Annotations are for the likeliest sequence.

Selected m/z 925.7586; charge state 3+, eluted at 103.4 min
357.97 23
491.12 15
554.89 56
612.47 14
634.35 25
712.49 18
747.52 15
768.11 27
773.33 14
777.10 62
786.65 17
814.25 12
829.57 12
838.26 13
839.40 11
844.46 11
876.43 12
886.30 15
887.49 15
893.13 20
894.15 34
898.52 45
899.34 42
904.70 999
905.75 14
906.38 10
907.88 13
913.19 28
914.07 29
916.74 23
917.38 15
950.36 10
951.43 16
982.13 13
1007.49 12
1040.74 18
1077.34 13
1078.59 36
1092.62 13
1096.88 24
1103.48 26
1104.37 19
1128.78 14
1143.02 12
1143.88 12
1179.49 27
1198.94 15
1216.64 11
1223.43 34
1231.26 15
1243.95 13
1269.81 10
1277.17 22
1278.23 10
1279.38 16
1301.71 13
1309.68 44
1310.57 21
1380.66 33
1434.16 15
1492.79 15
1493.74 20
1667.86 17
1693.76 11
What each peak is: 904.70 (y14-H2O++), 1078.59 (b15++)
Potential peptides: {"(tmt)-SQM(ox)TQEASDEAEDMK(tmt)EAMNR": "highly likely"}
Modified residues: a TMT 6/10/11-plex tag on the N-terminus, oxidation on M3 and a TMT 6/10/11-plex tag on K15
Calculated mass: 2774.2563 Da
Precursor mass error: -0.8 ppm
Explained intensity: 46%
Backbone bonds with an ion: 1 of 19
Source protein: Ankycorbin (RAI14, Q9P0K7)
Taxon: Homo sapiens

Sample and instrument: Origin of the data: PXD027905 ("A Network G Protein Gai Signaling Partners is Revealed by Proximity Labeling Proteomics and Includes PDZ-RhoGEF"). Organism: Homo sapiens. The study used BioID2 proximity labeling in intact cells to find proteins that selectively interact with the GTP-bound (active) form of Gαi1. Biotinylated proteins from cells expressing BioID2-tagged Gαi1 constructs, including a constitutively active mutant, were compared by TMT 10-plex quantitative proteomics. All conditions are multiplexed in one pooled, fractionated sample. Protease for the digest: trypsin. Peptides were fragmented with CID and the spectra were recorded on Orbitrap Fusion. The fragment scans are low resolution (about ±0.5 m/z).